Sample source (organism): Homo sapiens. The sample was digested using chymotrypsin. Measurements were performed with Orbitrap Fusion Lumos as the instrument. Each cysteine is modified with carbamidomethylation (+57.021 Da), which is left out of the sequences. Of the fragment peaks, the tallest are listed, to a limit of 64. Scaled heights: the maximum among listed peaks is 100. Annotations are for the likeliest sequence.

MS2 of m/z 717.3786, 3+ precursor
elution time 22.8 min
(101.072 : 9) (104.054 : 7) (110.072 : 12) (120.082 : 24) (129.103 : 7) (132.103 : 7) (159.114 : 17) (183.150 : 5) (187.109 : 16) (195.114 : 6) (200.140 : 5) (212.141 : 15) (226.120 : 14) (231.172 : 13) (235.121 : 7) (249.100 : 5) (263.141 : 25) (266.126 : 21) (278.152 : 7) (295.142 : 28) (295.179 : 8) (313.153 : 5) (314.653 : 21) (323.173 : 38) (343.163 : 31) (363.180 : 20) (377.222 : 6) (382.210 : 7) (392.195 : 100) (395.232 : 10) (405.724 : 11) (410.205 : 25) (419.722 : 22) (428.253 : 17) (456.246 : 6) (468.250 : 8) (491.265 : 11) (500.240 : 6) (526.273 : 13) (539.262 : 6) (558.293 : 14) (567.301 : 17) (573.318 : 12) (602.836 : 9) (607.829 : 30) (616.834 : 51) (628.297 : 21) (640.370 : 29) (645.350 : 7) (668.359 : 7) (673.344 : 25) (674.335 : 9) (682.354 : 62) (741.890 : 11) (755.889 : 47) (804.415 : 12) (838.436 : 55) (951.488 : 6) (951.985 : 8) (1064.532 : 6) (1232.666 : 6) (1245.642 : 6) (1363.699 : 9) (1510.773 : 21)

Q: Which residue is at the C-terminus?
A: Residue: leucine or isoleucine (L/I).

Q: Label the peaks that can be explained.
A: 101.072 -> Imm-Q; 104.054 -> Imm-M; 110.072 -> Imm-H; 120.082 -> Imm-F; 132.103 -> y1+; 159.114 -> int. SV-CO; 187.109 -> int. SV; 195.114 -> int. PP; 226.120 -> int. QP; 231.172 -> y2+; 235.121 -> int. PH; 249.100 -> b2-NH3+; 266.126 -> b2+; 295.142 -> int. PQS-H2O; 313.153 -> int. PQS; 314.653 -> b5++; 323.173 -> int. PPQ; 363.180 -> b3+; 395.232 -> int. PPTV; 410.205 -> int. PPQS; 419.722 -> b7++; 428.253 -> y4-H2O+; 468.250 -> b8++; 500.240 -> b4+; 526.273 -> int. PPTVM; 558.293 -> b10-H2O++; 567.301 -> b10++; 573.318 -> int. PHQPL; 607.829 -> b11-H2O++; 616.834 -> b11++; 628.297 -> b5+; 640.370 -> y6+; 673.344 -> b12-H2O++; 682.354 -> b12++; 755.889 -> b13++; 804.415 -> b14++; 838.436 -> b7+; 951.488 -> b17-H2O++; 951.985 -> b17-H2O++ isotope; 1232.666 -> b11+; 1363.699 -> b12+; 1510.773 -> b13+

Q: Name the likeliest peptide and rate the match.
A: HQPHQPLPPTVMFPPQSVL
Match confidence: 99%

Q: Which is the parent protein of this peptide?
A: Beta-casein (CSN2, P02666, Bos taurus), residues 160 to 178.